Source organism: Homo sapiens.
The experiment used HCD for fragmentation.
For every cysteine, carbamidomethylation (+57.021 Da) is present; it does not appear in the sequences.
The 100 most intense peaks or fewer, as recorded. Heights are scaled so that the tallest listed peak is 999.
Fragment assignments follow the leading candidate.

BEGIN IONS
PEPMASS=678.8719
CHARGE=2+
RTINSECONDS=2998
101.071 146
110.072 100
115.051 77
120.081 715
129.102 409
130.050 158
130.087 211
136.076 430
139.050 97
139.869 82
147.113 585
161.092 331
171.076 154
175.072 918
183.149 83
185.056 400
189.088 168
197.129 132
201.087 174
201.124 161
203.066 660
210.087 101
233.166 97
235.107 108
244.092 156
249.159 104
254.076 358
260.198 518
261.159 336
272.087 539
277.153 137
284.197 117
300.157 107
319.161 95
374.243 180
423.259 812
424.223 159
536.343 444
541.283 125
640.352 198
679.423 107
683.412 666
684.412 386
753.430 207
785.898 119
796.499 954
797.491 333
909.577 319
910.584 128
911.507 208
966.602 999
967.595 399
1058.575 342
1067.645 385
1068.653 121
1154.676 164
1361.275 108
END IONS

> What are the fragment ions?
147.113 (y1), 260.198 (y2), 423.259 (y3), 536.343 (y4), 683.412 (y5), 796.499 (y6), 909.577 (y7), 966.602 (y8), 1067.645 (y9), 1154.676 (y10), 203.066 (b2), 129.102 (y1-H2O), 130.087 (y1-NH3), 185.056 (b2-H2O), 272.087 (b3-H2O), 175.072 (a2), 161.092 (internal ST-CO), 171.076 (internal ST-H2O), 189.088 (internal ST), 233.166 (internal LF-CO), 249.159 (internal LY-CO), 261.159 (internal LF), 277.153 (internal LY), 284.197 (internal GLL), 374.243 (internal LLF), 424.223 (internal FLY), 120.081 (imm F), 136.076 (imm Y), 684.412 (y5 iso1), 910.584 (y7 iso1), 1068.653 (y9 iso1)

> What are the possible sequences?
DSSTGLLFLYLK [confident]

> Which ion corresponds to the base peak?
Ion y8 is the peak at m/z 966.602: the last 8 residues (GLLFLYLK), charge 1+.